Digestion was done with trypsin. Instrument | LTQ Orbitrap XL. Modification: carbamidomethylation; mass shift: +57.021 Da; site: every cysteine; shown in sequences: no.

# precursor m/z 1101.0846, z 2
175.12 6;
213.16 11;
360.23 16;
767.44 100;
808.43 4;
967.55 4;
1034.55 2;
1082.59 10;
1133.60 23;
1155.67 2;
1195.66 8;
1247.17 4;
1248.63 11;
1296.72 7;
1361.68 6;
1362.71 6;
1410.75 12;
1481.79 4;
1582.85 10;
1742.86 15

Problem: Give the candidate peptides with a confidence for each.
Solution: VLFVCTANTLDSIPGPLLDR (prob. 0.99)

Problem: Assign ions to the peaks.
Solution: y1 175.12, b2 213.16, b3 360.23, y7 767.44, y9 967.55, y10 1082.59, y11 1195.66, y12 1296.72, y13 1410.75, y14 1481.79, y15 1582.85, y16 1742.86

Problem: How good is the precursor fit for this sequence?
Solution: m/z (calc) = 1101.0854; error = -0.7 ppm.

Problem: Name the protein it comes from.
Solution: Lon protease (lon-I, Q88MX5), residues 501 to 520.

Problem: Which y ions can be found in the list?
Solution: y1, y7, y9, y10, y11, y12, y13, y14, y15 and y16.